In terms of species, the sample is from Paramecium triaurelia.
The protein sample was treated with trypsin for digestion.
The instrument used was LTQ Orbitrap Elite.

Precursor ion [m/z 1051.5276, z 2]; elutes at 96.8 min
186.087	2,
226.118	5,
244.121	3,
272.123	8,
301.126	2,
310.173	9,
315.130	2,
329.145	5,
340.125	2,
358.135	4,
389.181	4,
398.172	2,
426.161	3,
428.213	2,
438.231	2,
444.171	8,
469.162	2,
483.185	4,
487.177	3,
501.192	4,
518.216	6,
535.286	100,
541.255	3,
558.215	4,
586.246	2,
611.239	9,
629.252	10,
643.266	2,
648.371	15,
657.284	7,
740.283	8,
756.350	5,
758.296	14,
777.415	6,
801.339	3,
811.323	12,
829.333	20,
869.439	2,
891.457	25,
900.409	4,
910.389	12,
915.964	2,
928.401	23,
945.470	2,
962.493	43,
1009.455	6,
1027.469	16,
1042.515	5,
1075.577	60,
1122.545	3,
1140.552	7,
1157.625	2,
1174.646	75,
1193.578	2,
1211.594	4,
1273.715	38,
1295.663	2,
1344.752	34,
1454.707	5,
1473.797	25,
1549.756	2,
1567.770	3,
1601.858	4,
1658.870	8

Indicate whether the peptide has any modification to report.
Yes: deamidation on Q8.

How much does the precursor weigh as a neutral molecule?
Multiplying (m/z − 1.00728) by 2 gives a neutral mass of 2101.041 Da.

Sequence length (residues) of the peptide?
20 amino acid residues.

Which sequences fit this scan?
DGVGDGQQ(deam)AVVLANELPQYK, 0.99

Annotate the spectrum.
| m/z | ion |
|---|---|
| 186.087 | GQ internal |
| 226.118 | PQ internal |
| 272.123 | b3 |
| 310.173 | y2 |
| 315.130 | GQQ(deam) internal |
| 329.145 | b4 |
| 358.135 | GDGQ internal |
| 389.181 | PQY internal |
| 426.161 | b5-18 |
| 428.213 | QQ(deam)AV internal |
| 438.231 | y3 |
| 444.171 | b5 |
| 483.185 | b6-18 |
| 501.192 | b6 |
| 535.286 | y4 |
| 611.239 | b7-18 |
| 629.252 | b7 |
| 648.371 | y5 |
| 740.283 | b8-18 |
| 758.296 | b8 |
| 777.415 | y6 |
| 801.339 | a9 |
| 811.323 | b9-18 |
| 829.333 | b9 |
| 891.457 | y7 |
| 900.409 | a10 |
| 910.389 | b10-18 |
| 915.964 | y17^2+ |
| 928.401 | b10 |
| 945.470 | y8-17 |
| 962.493 | y8 |
| 1009.455 | b11-18 |
| 1027.469 | b11 |
| 1042.515 | p-18^2+ |
| 1075.577 | y9 |
| 1122.545 | b12-18 |
| 1140.552 | b12 |
| 1157.625 | y10-17 |
| 1174.646 | y10 |
| 1193.578 | b13-18 |
| 1211.594 | b13 |
| 1273.715 | y11 |
| 1344.752 | y12 |
| 1473.797 | y13 |
| 1549.756 | b16-18 |
| 1567.770 | b16 |
| 1601.858 | y14 |
| 1658.870 | y15 |